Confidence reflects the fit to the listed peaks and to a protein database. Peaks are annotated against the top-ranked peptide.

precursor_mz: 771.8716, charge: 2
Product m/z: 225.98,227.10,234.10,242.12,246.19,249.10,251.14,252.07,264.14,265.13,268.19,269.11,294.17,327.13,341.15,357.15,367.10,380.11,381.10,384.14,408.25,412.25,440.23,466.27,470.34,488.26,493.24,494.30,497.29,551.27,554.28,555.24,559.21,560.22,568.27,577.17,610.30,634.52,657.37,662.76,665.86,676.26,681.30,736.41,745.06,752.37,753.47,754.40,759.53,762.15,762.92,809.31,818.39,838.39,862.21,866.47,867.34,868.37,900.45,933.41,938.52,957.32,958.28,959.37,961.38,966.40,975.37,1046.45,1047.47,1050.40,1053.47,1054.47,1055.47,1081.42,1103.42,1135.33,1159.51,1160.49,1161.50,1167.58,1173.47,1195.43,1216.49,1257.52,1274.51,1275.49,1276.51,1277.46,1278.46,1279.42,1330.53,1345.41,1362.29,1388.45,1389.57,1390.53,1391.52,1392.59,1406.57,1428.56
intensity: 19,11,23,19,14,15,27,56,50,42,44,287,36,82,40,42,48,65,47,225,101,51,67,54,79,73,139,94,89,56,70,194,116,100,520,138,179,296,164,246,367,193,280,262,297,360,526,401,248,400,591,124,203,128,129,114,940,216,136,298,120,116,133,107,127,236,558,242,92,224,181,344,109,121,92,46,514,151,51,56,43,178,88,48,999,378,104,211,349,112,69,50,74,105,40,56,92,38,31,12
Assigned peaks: 294.17 is y2; 408.25 is y3; 551.27 is y4-NH3; 559.21 is b5-H2O; 568.27 is y4; 577.17 is b5; 662.76 is y11++; 676.26 is b6; 681.30 is y5; 736.41 is y12++; 752.37 is y6; 762.92 is precursor-H2O++; 862.21 is b8; 867.34 is y7; 868.37 is y7 isotope; 957.32 is b9-H2O; 958.28 is b9-NH3; 966.40 is y8; 975.37 is b9; 1081.42 is y9; 1135.33 is b10; 1195.43 is y10; 1345.41 is b12-NH3
Leading candidate: AFENDVDALC[+57.0215]NLR[+6.0201]
Probability correct: 99%
Modifications: carbamidomethylation on C10 and a heavy SILAC label on R13 | Calculated monoisotopic mass: 1541.7240 Da | Precursor error: +3.0 ppm | Cleavages seen: 11 of 12 | From protein: Propionyl-CoA carboxylase beta chain, mitochondrial (PCCB, P05166) | Taxon: Homo sapiens | Residues the ladder does not order: L12-R13

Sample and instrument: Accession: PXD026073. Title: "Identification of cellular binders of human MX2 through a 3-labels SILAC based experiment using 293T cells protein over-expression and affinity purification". The biological material was derived from Homo sapiens. Digested with trypsin. The instrument in this experiment was LTQ Orbitrap Velos. Fragment masses are of low resolution, good to about 0.5 m/z.